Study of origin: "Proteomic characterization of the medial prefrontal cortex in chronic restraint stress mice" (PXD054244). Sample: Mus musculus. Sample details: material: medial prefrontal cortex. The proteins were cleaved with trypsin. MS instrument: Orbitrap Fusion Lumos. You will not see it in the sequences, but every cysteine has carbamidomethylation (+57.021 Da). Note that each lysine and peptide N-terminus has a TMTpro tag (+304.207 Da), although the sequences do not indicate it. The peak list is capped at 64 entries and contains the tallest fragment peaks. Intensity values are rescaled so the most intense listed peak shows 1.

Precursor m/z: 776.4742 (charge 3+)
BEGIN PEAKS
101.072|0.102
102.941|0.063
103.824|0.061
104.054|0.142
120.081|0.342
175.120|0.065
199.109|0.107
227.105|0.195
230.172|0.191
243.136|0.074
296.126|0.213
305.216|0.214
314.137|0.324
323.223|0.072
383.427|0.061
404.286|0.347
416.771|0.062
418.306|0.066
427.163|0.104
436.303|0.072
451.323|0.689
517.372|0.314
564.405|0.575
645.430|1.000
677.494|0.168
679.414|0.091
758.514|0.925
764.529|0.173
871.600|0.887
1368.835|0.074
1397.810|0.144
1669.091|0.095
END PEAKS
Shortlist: {"VLQIIPESMFTSLLK": "very high"}
Formula: C96[13C]14H185N19[15N]4O28S; Bond coverage: 9 of 14; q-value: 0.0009; Protein: WASH complex subunit 5 (Washc5, Q8C2E7); Neutral mass: 2326.401 Da; Stretches of unproven order: P6-T11
Interpreted peaks:
ion	m/z
y1	451.323
y2	564.405
y3	677.494
y4	764.529
b1	404.286
b2	517.372
b3	645.430
b4	758.514
b5	871.600
int PE-CO	199.109
int PE	227.105
int PES-H2O	296.126
int PES	314.137
immonium Q	101.072
immonium M	104.054
immonium F	120.081
intact tag	305.216